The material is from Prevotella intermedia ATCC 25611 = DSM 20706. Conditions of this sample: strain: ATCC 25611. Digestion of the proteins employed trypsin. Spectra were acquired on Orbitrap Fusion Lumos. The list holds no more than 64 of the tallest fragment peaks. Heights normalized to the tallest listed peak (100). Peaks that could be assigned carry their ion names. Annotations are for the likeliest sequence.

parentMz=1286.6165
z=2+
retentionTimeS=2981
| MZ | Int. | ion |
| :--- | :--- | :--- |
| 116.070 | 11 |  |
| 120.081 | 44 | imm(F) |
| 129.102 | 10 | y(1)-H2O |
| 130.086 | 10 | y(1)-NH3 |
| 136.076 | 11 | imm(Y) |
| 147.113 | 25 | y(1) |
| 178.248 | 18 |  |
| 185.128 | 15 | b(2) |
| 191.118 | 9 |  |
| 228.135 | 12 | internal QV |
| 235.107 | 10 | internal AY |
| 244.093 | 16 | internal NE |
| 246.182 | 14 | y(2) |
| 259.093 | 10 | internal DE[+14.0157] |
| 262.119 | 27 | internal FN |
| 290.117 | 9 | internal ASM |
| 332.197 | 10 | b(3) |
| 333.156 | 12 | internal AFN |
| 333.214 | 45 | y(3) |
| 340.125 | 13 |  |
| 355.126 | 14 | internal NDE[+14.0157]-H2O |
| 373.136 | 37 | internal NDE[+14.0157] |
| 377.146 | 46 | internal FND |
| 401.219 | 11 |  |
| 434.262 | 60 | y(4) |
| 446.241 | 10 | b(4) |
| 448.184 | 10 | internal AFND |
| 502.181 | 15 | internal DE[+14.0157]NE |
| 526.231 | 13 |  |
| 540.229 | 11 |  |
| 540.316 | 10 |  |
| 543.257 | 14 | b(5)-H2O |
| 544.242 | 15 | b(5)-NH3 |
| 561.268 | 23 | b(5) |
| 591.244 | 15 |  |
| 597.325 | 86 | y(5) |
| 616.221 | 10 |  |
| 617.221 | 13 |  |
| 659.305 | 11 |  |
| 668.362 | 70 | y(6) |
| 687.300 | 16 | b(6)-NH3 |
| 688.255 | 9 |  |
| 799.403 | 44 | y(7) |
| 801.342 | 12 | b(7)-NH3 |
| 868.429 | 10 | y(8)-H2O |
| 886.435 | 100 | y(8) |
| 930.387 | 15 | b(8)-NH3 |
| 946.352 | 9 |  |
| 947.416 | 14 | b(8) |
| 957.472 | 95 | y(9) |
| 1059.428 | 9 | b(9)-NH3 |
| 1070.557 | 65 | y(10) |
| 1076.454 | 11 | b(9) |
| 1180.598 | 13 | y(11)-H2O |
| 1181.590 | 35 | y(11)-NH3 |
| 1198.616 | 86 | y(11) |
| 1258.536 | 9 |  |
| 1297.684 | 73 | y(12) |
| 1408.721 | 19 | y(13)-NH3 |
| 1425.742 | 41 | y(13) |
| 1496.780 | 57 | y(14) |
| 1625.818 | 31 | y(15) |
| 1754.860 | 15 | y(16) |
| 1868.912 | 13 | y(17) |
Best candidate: LAFNDE[+14.0157]NEEAQVQLASMAYTSVK
Match confidence: fairly high, 90%
Chemical formula: C111H174N28O40S | Error: +0.8 ppm | Backbone bonds with an ion: 21 of 22 | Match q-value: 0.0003